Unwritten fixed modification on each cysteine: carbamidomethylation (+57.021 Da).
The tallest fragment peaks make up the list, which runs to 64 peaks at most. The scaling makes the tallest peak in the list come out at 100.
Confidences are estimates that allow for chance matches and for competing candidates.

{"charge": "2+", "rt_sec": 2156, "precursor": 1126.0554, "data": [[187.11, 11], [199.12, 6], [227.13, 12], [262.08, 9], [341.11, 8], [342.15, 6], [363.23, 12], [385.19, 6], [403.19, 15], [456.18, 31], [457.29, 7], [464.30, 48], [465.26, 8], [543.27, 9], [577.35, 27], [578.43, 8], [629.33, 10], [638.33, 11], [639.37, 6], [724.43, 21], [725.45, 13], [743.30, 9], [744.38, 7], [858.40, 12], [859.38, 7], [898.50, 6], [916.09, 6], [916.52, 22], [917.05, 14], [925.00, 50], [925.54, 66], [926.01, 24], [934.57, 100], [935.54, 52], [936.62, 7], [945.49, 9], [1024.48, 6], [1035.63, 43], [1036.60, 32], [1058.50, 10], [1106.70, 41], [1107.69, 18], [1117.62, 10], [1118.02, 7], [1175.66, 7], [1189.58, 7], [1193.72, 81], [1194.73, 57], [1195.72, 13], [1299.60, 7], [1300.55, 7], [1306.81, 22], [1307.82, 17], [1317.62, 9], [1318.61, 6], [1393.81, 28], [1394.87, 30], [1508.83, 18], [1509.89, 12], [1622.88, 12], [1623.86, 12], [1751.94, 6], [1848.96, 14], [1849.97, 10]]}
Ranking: {"VSTDPENDSLSATPLFITTDK": 0.99}
Mods: none
Matched intensity: 77%
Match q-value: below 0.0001
Taxon: Nitrosopumilus maritimus
Precursor neutral mass: 2250.096 Da
Stretches of unproven order: V1-S2, T3-D4, P14-L15, D20-K21
Interpreted peaks: y8 = 934.57, y11 = 1193.72, y11 13C = 1194.73, y8 13C = 935.54, y17++ = 925.00, y4 = 464.30, y9 = 1035.63, y10 = 1106.70, y9 13C = 1036.60, y13 13C = 1394.87, y13 = 1393.81, y5 = 577.35, y8-H2O = 916.52, y12 = 1306.81, y6 = 724.43, y10 13C = 1107.69, y14 = 1508.83, y12 13C = 1307.82, b4 = 403.19, y17 = 1848.96, y15 13C = 1623.86, y14 13C = 1509.89, y15 = 1622.88, b8 = 858.40, y3 = 363.23, b2 = 187.11, b10 = 1058.50, y17 13C = 1849.97, b6 = 629.33, b7 = 743.30, b13 = 1317.62, b9 = 945.49, y2 = 262.08, y5 13C = 578.43, y4 13C = 465.26, b13-H2O = 1299.60, b8 13C = 859.38, y11-H2O = 1175.66, y17-H2O++ = 916.09, b13 13C = 1318.61, b4-H2O = 385.19, y16 = 1751.94

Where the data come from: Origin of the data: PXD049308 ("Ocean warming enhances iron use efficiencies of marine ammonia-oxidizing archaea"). Taxonomy: Nitrosopumilus maritimus SCM1. Experimental condition: strain: SCM1; material: whole cells; medium: trace metal clean medium with 1 mM ammonia. The sample was digested using trypsin. Run on Orbitrap Fusion. Fragments were measured at unit resolution, so match them within 0.5 m/z.